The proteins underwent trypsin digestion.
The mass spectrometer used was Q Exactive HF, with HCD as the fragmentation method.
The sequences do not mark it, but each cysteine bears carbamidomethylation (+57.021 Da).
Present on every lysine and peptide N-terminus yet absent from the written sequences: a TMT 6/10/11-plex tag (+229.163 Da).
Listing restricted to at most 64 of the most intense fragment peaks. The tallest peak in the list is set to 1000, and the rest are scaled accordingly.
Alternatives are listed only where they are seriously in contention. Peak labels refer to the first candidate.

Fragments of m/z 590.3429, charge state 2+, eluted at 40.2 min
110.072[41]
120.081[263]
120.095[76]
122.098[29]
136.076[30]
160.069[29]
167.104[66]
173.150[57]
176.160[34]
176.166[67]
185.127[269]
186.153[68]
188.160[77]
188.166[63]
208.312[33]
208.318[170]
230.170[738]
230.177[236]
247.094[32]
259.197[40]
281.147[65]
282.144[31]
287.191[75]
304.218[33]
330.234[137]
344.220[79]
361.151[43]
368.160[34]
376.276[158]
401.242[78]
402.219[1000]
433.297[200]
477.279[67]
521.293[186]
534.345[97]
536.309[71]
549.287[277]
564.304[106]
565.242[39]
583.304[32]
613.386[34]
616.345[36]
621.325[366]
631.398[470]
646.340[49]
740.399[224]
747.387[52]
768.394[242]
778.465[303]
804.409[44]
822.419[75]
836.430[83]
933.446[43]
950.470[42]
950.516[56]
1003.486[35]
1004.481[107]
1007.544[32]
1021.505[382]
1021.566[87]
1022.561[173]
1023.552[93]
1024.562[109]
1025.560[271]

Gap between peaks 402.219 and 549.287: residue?
The residue matching the gap of 147.068 is phenylalanine (F), residue mass 147.068.

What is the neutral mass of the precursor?
The calculation (m/z − 1.00728) × 2 returns 1178.671 Da.

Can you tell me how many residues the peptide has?
Residues: 7.

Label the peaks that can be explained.
376.276: y(1) | 433.297: y(2) | 534.345: y(3) | 631.398: y(4) | 778.465: y(5) | 287.191: b(1) | 402.219: b(2) | 549.287: b(3) | 646.340: b(4) | 747.387: b(5) | 804.409: b(6) | 613.386: y(4)-18 | 259.197: a(1) | 521.293: a(3) | 120.081: imm F | 230.170: tag ion

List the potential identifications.
#1 GDFPTGK | confident

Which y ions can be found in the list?
y1, y2, y3, y4 and y5.

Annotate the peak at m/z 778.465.
The peak at m/z 778.465 is assigned to y(5), which represents the last 5 residues (FPTGK), charge 1+.

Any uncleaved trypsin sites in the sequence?
No missed cleavages.